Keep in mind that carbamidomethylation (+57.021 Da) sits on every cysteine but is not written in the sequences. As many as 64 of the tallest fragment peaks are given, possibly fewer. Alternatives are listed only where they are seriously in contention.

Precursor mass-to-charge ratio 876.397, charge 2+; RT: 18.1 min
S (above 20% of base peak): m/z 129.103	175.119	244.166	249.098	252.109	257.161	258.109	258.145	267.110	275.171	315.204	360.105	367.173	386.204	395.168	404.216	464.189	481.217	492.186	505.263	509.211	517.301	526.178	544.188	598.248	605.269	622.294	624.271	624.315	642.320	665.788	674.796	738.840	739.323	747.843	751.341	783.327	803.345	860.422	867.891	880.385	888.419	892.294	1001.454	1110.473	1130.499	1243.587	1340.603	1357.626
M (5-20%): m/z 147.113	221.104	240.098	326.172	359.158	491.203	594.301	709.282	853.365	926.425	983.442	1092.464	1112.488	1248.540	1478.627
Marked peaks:
y1-H2O 129.103
y1 147.113
b3-H2O 240.098
internal EH-H2O 249.098
internal HN 252.109
y2-H2O 257.161
b3 258.109
y2-NH3 258.145
internal EH 267.110
y2 275.171
internal TEQ 359.158
a4 367.173
y3-H2O 386.204
b4 395.168
y3 404.216
a5 481.217
b5-H2O 491.203
b5-NH3 492.186
y4 505.263
b5 509.211
a6 594.301
b6-NH3 605.269
b6 622.294
b11++ 624.271
y5-H2O 624.315
y5 642.320
b12-H2O++ 665.788
b12++ 674.796
y12-H2O++ 738.840
b13++ 739.323
y12++ 747.843
b7 751.341
b14++ 803.345
parent-NH3++ 867.891
b8 880.385
y8-H2O 983.442
y8 1001.454
b10-H2O 1092.464
b10 1110.473
y9-H2O 1112.488
y9 1130.499
y10 1243.587
y11-NH3 1340.603
y11 1357.626
Match: AGEHNIEETEHTEQK
Confidence: 99%
Modifications: none | Protein match: Coagulation factor IX (F9, P00740) | Location: 279-293 | Observed mass: 1750.779 Da | Residues whose order the peaks leave open: A1-E3, T9-E10

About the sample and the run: The material is from Homo sapiens. The fragments were produced by HCD.